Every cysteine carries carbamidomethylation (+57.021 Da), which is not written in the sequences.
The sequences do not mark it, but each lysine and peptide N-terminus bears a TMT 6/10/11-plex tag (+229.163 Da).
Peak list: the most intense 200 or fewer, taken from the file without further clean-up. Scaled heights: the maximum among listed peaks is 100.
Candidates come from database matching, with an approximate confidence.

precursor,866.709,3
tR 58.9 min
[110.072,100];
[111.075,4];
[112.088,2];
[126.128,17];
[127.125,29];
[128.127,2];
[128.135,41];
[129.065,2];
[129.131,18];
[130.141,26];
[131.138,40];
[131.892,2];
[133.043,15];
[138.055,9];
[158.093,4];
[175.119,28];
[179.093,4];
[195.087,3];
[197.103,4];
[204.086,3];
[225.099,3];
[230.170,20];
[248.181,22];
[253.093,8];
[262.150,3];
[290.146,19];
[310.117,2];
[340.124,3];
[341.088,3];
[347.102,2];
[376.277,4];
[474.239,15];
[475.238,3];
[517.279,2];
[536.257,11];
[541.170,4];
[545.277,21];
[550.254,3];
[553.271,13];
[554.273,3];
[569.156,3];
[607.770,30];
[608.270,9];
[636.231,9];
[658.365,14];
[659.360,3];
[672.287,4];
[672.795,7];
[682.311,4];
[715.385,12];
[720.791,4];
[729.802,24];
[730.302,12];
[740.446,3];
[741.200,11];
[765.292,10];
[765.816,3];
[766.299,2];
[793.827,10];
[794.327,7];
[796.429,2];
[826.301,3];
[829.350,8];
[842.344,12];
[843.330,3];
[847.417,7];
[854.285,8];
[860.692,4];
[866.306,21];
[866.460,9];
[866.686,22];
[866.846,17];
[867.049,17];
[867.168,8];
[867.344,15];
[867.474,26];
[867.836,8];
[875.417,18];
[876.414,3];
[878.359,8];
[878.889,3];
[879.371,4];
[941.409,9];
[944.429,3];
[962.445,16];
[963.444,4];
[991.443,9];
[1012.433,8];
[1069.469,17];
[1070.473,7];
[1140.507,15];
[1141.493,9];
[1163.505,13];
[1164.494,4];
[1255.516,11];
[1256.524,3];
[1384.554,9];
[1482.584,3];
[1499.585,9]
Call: EDAIGCSHDEDAGAVCEGSFSR
Match confidence: confident
Competing matches: none
Share of listed intensity explained: 68%
Cleavages seen: 18 of 21
Protein match: SRCR domain-containing protein (PRSS12, A0ABI7X0X3)
Position in protein: 150-171
Taxon: Felis catus
Precursor neutral mass: 2597.105 Da
Residues the ladder does not order: E1-D2, G18-F20
Fragment assignments: imm H 110.07, reporter 128.14, reporter 131.14, b9++ 607.77, reporter 127.13, y1 175.12, reporter 130.14, b11++ 729.80, b3 545.28, intact tag 230.17, b6 875.42, reporter 129.13, reporter 126.13, y10 1069.47, b7 962.45, y11 1140.51, b2 474.24, imm C(cam) 133.04, b4 658.37, y5 553.27, b5 715.39, y7 842.34, b11++ iso1 730.30, y12 1255.52, b13++ 793.83, b9++ iso1 608.27, y13 1384.55, y14 1499.59, y8 941.41, y9 1012.43, HD internal 253.09, b14++ 829.35, b13++ iso1 794.33, a6 847.42, y10 iso1 1070.47, b10++ 672.29, b7 iso1 963.44, b11-H2O++ 720.79, precursor-H2O+++ 860.69, SH-CO internal 197.10, imm H iso1 111.08, y6 682.31, y1-NH3 158.09, y12 iso1 1256.52, b8++ 550.25, b2 iso1 475.24, b6 iso1 876.41, y2 262.15, SHD internal 340.12, b15++ 878.89, b7-H2O 944.43, SH internal 225.10, y14-NH3 1482.58, y5 iso1 554.27, reporter 128.13, a3 517.28, imm R-NH3 112.09, CEG internal 347.10, AG internal 129.07

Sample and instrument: Taxon: Felis catus. Serum proteins reduced (DTT), alkylated (IAA), acetone-precipitated, trypsin-digested, TMT sixplex labelled with pooled internal standard (126); nanoLC C18 120 min gradient on Q Exactive Plus, positive DDA Top8, HCD. Recorded for this sample: material: serum. Protease: trypsin.